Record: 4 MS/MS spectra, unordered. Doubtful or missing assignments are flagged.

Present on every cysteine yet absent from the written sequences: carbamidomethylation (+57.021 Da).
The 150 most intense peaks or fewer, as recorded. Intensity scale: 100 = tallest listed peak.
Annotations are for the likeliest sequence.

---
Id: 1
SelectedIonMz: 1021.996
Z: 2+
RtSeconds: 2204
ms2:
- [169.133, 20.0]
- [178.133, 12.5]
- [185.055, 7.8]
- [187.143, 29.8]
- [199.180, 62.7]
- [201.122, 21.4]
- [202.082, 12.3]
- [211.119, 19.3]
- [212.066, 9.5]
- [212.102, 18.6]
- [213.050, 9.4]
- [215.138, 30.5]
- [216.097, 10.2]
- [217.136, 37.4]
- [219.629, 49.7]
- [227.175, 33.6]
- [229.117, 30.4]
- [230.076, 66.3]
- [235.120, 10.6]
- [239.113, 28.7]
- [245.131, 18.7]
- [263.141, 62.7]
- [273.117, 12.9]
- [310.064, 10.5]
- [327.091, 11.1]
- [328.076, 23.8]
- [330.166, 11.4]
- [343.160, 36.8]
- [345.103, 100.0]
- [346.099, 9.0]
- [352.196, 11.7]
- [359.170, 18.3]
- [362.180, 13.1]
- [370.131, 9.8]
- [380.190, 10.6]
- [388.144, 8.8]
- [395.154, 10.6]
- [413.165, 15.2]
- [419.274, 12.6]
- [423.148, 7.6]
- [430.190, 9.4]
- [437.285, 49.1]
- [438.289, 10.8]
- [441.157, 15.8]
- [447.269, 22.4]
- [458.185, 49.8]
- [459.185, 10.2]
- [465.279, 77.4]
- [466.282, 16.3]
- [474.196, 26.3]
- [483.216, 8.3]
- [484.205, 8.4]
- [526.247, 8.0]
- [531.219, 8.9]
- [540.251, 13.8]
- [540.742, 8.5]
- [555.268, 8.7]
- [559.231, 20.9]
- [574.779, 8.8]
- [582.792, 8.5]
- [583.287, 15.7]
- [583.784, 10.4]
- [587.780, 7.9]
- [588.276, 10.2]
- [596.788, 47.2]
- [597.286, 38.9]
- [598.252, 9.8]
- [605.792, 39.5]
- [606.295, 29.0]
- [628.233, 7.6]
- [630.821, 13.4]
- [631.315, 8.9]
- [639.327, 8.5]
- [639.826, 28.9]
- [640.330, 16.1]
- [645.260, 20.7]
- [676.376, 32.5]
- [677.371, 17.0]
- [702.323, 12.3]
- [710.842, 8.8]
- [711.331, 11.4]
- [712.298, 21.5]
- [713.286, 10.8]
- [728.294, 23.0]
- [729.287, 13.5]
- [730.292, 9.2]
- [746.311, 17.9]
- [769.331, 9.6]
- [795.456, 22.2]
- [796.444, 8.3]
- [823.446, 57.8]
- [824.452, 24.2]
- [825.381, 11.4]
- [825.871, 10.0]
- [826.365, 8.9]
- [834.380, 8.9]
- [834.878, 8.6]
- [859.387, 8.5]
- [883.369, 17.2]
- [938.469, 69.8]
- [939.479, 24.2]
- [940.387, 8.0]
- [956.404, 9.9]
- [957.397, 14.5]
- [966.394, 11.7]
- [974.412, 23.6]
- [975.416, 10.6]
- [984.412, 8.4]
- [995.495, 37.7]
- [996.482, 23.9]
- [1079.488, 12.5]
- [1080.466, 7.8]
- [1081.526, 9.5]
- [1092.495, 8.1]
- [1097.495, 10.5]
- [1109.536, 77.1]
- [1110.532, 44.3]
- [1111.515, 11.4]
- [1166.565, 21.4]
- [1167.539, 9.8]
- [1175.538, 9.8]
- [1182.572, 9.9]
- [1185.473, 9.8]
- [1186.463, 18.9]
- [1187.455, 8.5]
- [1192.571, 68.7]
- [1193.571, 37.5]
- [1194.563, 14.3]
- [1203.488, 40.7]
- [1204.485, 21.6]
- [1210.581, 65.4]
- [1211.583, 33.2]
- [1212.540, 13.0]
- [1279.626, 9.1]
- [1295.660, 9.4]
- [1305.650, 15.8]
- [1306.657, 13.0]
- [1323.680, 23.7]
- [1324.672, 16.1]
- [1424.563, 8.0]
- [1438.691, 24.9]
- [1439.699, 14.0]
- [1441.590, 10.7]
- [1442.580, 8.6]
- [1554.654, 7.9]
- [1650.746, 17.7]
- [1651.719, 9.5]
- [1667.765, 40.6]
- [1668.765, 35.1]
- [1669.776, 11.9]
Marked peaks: -
Candidates: not identified

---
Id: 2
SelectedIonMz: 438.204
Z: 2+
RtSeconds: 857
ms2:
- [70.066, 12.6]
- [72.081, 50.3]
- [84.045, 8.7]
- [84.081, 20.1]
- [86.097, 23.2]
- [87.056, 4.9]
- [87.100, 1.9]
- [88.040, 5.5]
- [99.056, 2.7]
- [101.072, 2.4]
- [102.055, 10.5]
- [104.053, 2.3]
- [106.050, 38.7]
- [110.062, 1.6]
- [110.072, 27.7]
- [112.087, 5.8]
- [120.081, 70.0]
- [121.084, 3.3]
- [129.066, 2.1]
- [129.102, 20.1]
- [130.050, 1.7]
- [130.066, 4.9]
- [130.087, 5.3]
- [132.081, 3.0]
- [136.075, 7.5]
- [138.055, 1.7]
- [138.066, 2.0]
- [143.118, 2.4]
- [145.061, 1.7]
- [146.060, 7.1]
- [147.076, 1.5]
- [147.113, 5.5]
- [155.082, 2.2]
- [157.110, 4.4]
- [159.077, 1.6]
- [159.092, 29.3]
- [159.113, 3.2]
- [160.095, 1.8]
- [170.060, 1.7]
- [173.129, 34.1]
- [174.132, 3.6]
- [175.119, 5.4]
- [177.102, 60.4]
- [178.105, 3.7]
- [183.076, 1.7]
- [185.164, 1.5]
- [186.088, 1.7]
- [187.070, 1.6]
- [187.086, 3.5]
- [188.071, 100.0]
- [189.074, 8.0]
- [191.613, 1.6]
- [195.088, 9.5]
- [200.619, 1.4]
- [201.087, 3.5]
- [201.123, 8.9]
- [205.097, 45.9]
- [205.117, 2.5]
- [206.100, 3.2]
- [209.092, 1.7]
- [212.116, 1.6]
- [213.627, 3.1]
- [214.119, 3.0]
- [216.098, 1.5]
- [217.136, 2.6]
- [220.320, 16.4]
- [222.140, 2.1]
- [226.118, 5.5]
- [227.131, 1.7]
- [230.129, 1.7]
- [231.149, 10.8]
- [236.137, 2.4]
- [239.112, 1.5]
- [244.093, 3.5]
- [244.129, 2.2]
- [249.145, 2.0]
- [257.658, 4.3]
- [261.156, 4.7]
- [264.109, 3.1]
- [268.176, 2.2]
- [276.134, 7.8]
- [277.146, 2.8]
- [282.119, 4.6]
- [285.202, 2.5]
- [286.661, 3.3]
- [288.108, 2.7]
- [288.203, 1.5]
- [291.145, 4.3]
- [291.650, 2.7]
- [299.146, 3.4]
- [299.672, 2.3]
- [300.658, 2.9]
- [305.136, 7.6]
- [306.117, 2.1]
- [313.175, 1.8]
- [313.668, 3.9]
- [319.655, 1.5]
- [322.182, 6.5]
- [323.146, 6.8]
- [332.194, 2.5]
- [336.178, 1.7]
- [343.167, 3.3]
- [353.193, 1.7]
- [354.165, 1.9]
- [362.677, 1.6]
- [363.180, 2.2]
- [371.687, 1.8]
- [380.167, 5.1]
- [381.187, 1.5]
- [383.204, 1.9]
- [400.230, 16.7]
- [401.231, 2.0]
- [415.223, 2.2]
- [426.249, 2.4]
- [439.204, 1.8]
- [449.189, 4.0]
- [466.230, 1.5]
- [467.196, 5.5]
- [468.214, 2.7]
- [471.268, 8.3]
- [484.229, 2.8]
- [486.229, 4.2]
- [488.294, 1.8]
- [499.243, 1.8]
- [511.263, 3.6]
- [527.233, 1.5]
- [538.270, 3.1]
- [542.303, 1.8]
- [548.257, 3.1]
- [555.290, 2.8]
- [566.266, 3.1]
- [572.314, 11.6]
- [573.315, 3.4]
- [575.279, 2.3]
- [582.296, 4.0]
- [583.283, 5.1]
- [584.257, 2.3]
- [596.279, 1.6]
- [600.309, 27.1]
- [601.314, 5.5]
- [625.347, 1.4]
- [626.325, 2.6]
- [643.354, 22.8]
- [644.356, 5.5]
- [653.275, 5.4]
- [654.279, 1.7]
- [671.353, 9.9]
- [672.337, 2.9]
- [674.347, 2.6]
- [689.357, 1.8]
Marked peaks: -
Candidates: no confident match

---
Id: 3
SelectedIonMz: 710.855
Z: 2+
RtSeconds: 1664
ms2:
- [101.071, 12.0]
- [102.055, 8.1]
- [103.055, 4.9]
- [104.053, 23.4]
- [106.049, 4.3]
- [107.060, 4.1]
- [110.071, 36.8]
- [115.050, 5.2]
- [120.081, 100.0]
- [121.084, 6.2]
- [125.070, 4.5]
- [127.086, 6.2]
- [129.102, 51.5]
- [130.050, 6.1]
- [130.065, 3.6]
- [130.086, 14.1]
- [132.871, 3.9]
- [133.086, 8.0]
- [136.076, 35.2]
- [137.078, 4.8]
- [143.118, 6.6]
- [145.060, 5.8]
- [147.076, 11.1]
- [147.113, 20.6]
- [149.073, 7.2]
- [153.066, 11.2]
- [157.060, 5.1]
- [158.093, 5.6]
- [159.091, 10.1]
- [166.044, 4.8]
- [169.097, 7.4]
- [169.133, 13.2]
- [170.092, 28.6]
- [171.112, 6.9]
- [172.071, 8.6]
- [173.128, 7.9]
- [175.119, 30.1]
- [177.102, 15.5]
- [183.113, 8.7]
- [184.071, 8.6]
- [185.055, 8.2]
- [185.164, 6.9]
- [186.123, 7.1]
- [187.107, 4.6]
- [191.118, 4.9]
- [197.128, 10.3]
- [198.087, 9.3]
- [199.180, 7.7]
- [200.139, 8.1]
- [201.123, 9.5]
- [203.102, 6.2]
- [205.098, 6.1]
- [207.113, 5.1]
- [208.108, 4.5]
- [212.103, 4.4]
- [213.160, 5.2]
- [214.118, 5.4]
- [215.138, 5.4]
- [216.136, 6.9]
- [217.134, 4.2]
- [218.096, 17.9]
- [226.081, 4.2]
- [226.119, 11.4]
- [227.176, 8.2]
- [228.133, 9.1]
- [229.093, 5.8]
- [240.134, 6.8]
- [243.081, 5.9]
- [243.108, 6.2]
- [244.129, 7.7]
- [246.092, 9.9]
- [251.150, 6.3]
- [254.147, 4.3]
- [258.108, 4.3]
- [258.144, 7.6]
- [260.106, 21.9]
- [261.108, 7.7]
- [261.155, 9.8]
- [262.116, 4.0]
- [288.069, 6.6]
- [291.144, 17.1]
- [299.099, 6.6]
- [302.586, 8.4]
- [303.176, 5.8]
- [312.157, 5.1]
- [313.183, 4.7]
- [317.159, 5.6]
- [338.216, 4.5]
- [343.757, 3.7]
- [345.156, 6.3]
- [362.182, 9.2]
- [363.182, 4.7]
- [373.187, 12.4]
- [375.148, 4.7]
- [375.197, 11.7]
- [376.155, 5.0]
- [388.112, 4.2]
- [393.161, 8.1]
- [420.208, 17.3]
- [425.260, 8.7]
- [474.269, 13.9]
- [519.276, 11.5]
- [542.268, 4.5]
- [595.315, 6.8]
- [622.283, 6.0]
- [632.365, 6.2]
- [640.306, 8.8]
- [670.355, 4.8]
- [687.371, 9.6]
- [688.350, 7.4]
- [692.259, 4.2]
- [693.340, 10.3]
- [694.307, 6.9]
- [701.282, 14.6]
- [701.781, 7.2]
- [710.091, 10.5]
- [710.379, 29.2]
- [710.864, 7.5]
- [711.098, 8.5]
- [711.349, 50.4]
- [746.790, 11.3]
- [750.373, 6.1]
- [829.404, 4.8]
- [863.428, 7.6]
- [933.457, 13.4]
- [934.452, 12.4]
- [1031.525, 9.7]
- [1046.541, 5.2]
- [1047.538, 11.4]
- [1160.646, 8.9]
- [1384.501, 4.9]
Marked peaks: 120.081 is immonium F | 129.102 is y1-H2O | 104.053 is immonium M | 147.113 is y1 | 218.096 is a2 | 130.086 is y1-NH3 | 474.269 is y4 | 375.197 is y3 | 246.092 is b2 | 261.155 is y2 | 687.371 is y6 | 393.161 is b3 | 244.129 is y2-NH3 | 121.084 is immonium F 13C | 670.355 is y6-NH3 | 375.148 is b3-H2O
Candidates:
1. NMFNNINVVNNK [0.90]
Elemental formula: C60H97N19O19S | Bond coverage: 7 of 11

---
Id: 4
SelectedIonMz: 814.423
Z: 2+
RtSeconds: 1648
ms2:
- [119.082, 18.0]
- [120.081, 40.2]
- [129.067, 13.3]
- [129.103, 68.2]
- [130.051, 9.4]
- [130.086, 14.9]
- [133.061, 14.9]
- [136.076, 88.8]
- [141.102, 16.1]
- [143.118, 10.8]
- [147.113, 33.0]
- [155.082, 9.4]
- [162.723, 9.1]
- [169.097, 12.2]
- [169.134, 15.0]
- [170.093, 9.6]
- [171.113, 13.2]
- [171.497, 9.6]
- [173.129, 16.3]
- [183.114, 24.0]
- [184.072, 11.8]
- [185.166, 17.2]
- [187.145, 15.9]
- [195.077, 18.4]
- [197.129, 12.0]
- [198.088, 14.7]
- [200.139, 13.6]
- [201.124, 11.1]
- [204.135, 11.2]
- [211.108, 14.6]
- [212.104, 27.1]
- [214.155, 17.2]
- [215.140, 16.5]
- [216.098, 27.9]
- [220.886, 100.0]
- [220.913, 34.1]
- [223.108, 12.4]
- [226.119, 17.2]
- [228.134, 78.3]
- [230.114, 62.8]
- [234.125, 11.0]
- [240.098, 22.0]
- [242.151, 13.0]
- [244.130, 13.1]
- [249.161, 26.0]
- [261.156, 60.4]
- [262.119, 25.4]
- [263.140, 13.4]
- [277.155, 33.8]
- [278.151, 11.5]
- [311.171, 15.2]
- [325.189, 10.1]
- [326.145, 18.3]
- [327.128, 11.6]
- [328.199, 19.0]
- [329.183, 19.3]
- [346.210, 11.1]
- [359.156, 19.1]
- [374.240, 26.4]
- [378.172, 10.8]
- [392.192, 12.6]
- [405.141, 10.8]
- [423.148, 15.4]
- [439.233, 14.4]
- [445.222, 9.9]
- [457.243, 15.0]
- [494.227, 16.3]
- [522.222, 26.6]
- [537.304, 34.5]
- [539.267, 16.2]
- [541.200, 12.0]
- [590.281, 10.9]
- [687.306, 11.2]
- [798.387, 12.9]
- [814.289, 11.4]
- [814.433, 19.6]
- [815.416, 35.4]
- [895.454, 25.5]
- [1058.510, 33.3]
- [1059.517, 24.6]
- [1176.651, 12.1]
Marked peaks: 136.076 is immonium Y | 228.134 is b2 | 129.103 is y1-H2O | 261.156 is y2 | 537.304 is y4 | 1058.510 is y9 | 147.113 is y1 | 374.240 is y3 | 895.454 is y8 | 1059.517 is y9 13C | 329.183 is b3 | 359.156 is int. GSDV | 311.171 is b3-H2O | 457.243 is b4 | 130.086 is y1-NH3 | 211.108 is b2-NH3 | 439.233 is b4-H2O | 200.139 is a2 | 244.130 is y2-NH3
Candidates:
1. LNTQIYGSDVYINK [0.98]
Elemental formula: C73H114N18O24 | Bond coverage: 9 of 13

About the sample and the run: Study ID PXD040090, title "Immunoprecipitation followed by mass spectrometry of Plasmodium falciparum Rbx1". Organism of origin: Plasmodium falciparum 3D7. Parasite lysates (NP-40) immunoprecipitated with Myc-Trap beads; eluates stacked on SDS-PAGE, in-gel trypsin digestion; LC-MS/MS on Q Exactive HF with HCD fragmentation. The sample: genotype: episomal PfRbx1-myc expression; treatment: Myc-Trap immunoprecipitation; extract: anti-Myc immunoprecipitate eluate. Peptides were produced with trypsin as the protease. Instrument = Q Exactive HF; fragmentation = HCD.